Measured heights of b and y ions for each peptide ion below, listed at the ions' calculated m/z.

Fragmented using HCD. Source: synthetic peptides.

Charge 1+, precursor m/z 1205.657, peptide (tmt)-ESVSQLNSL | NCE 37
219.134|2.0 [y(2)] 333.177|1.0 [y(3)]
359.213|60.0 [b(1)] 446.245|100.0 [b(2)]
545.313|60.0 [b(3)] 632.345|65.0 [b(4)]
760.404|70.0 [b(5)] 873.488|19.0 [b(6)]
987.531|15.0 [b(7)] 1074.563|3.0 [b(8)]

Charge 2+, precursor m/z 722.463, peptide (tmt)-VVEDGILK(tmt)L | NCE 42
329.239|100.0 [b(1)] 428.307|32.0 [b(2)]
489.360|38.0 [y(2)] 557.350|16.0 [b(3)]
558.347|2.0 [y(8)++] 602.444|23.0 [y(3)]
656.916|6.0 [b(8)++] 672.377|40.0 [b(4)]
715.528|3.0 [y(4)] 729.398|31.0 [b(5)]
772.549|25.0 [y(5)] 842.482|22.0 [b(6)]
887.576|7.0 [y(6)] 955.566|10.0 [b(7)]
1016.619|7.0 [y(7)] 1115.687|9.0 [y(8)]

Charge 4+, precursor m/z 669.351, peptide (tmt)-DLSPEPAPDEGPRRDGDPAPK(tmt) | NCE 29
237.168|1.0 [y(2)++] 345.197|2.0 [b(1)]
376.276|2.0 [y(1)] 458.281|2.0 [b(2)]
465.595|3.0 [y(11)+++] 473.328|22.0 [y(2)]
508.609|10.0 [y(12)+++] 544.366|3.0 [y(3)]
545.313|5.0 [b(3)] 579.302|2.0 [y(14)+++]
621.313|20.0 [b(15)+++] 635.332|7.0 [y(16)+++]
641.418|56.0 [y(4)] 678.662|100.0 [b(17)+++]
710.697|3.0 [y(18)+++] 711.013|2.0 [b(18)+++]
771.409|16.0 [b(5)] 777.403|2.0 [y(20)+++]
813.467|6.0 [y(6)] 868.461|2.0 [b(6)]
939.498|3.0 [b(7)] 1151.578|7.0 [b(9)]
1280.621|2.0 [b(10)]

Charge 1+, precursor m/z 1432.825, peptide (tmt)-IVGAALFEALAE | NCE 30
343.254|36.0 [b(1)] 442.323|34.0 [b(2)]
499.344|20.0 [b(3)] 570.381|58.0 [b(4)]
641.418|100.0 [b(5)] 754.502|79.0 [b(6)]
901.571|42.0 [b(7)] 1030.613|60.0 [b(8)]
1101.651|57.0 [b(9)] 1214.735|31.0 [b(10)]
1285.772|9.0 [b(11)]

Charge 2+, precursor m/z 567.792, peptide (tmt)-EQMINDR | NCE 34
175.119|100.0 [y(1)] 290.146|4.0 [y(2)]
359.213|19.0 [b(1)] 404.189|4.0 [y(3)]
487.271|23.0 [b(2)] 517.273|4.0 [y(4)]
618.312|35.0 [b(3)] 648.313|5.0 [y(5)]
731.396|18.0 [b(4)] 776.372|12.0 [y(6)]
845.439|7.0 [b(5)] 960.466|33.0 [b(6)]

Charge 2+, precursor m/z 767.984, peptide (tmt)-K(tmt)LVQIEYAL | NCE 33
132.102|1.0 [y(1)] 203.139|4.0 [y(2)]
366.202|2.0 [y(3)] 464.323|26.0 [b(4)++]
520.865|22.0 [b(5)++] 585.387|100.0 [b(6)++]
587.428|3.0 [b(1)] 666.918|63.0 [b(7)++]
700.512|3.0 [b(2)] 702.437|44.0 [b(8)++]
799.581|4.0 [b(3)] 927.639|4.0 [b(4)]
1040.723|3.0 [b(5)] 1169.766|6.0 [b(6)]

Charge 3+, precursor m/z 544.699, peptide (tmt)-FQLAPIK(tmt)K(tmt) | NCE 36
367.270|8.0 [y(2)++] 376.276|28.0 [y(1)]
377.239|40.0 [b(1)] 423.812|1.0 [y(3)++]
472.339|100.0 [y(4)++] 505.297|54.0 [b(2)]
507.857|54.0 [y(5)++] 564.399|38.0 [y(6)++]
618.381|46.0 [b(3)] 628.429|55.0 [y(7)++]
689.418|60.0 [b(4)] 733.534|13.0 [y(2)]
846.618|5.0 [y(3)] 899.555|6.0 [b(6)]
943.670|69.0 [y(4)] 1014.708|20.0 [y(5)]
1127.792|9.0 [y(6)]

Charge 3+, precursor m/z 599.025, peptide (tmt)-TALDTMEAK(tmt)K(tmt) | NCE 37
331.218|33.0 [b(1)] 367.270|5.0 [y(2)++]
376.276|85.0 [y(1)] 402.255|30.0 [b(2)]
402.789|50.0 [y(3)++] 467.310|8.0 [y(4)++]
515.339|21.0 [b(3)] 532.831|12.0 [y(5)++]
583.354|100.0 [y(6)++] 630.366|92.0 [b(4)]
640.868|23.0 [y(7)++] 697.410|24.0 [y(8)++]
710.400|20.0 [b(9)++] 731.414|20.0 [b(5)]
732.928|43.0 [y(9)++] 804.571|15.0 [y(3)]
862.454|10.0 [b(6)] 933.613|13.0 [y(4)]
991.497|23.0 [b(7)] 1062.534|11.0 [b(8)]
1165.702|6.0 [y(6)] 1280.728|13.0 [y(7)]

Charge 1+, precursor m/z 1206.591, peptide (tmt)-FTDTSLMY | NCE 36
377.239|30.0 [b(1)] 478.286|14.0 [b(2)]
593.313|100.0 [b(3)] 694.361|35.0 [b(4)]
781.393|58.0 [b(5)] 894.477|17.0 [b(6)]
1025.517|5.0 [b(7)]

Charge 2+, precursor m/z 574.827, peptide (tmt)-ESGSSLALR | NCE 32
175.119|61.0 [y(1)] 288.203|5.0 [y(2)]
359.213|20.0 [b(1)] 446.245|6.0 [b(2)]
472.324|2.0 [y(4)] 503.266|5.0 [b(3)]
559.356|4.0 [y(5)] 590.298|9.0 [b(4)]
646.388|3.0 [y(6)] 677.330|43.0 [b(5)]
703.410|12.0 [y(7)] 790.442|95.0 [y(8)]
861.452|100.0 [b(7)] 974.536|36.0 [b(8)]

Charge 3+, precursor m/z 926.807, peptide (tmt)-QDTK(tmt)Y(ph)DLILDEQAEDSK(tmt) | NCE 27
376.276|61.0 [y(1)] 463.308|57.0 [y(2)]
473.256|21.0 [b(2)] 578.335|17.0 [y(3)]
645.313|100.0 [b(6)++] 701.855|20.0 [b(7)++]
707.377|34.0 [y(4)] 758.397|65.0 [b(8)++]
778.414|38.0 [y(5)] 814.939|66.0 [b(9)++]
872.452|74.0 [b(10)++] 906.473|26.0 [y(6)]
936.973|26.0 [b(11)++] 1001.003|31.0 [b(12)++]
1035.516|34.0 [y(7)] 1036.521|45.0 [b(13)++]
1101.043|27.0 [b(14)++] 1150.542|36.0 [y(8)]
1153.582|34.0 [y(15)++] 1158.556|35.0 [b(15)++]
1263.627|23.0 [y(9)] 1489.795|15.0 [y(11)]